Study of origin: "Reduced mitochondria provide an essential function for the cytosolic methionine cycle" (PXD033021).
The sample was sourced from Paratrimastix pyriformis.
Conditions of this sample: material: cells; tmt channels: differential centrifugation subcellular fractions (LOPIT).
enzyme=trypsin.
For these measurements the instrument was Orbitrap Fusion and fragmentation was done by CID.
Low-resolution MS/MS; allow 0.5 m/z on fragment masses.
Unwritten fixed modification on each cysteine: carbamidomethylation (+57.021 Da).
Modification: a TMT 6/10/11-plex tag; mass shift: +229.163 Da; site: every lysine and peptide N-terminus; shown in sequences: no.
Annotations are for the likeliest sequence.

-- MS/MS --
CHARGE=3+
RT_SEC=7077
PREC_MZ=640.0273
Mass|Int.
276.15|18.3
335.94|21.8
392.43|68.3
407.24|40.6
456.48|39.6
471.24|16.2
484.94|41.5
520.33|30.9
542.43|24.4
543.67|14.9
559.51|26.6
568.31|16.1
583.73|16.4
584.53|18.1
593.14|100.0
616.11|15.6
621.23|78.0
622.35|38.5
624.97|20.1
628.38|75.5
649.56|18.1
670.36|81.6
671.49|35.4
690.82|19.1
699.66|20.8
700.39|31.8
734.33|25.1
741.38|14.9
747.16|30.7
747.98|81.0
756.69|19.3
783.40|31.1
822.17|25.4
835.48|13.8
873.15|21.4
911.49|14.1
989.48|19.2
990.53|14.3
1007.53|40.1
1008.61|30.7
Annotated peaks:
276.15: y_2 +TR
407.24: y_3 +M
520.33: y_4 +L
621.23: y_5 +T
734.33: y_6 +I
835.48: y_7 +T
1007.53: y_9 +GD
568.31: y_10++ +Q
624.97: y_11++ +L
471.24: b_2 +LQ
670.36: b_4 +AQ
335.94: b_4++
783.40: b_5 +L
911.49: b_6 +Q
484.94: b_7++ +G
593.14: b_9++ +DT
649.56: b_10++ +I
700.39: b_11++ +T
756.69: b_12++ +L
822.17: b_13++ +M
559.51: y_10-H2O++
583.73: b_9-H2O++
690.82: b_11-H2O++
542.43: b_3 or b_8++
622.35: y_5 13C
671.49: b_4 13C
1008.61: y_9 13C
Matches:
1. LQAQLQGDTITLMTR, 99%
PTMs: only the fixed ones
Precursor error: +2.3 ppm
Share of listed intensity explained: 67%
Bond coverage: 11 of 14
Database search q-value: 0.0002
Observed mass: 1917.060 Da
Residues whose order the peaks leave open: L1-Q2, A3-Q4, T14-R15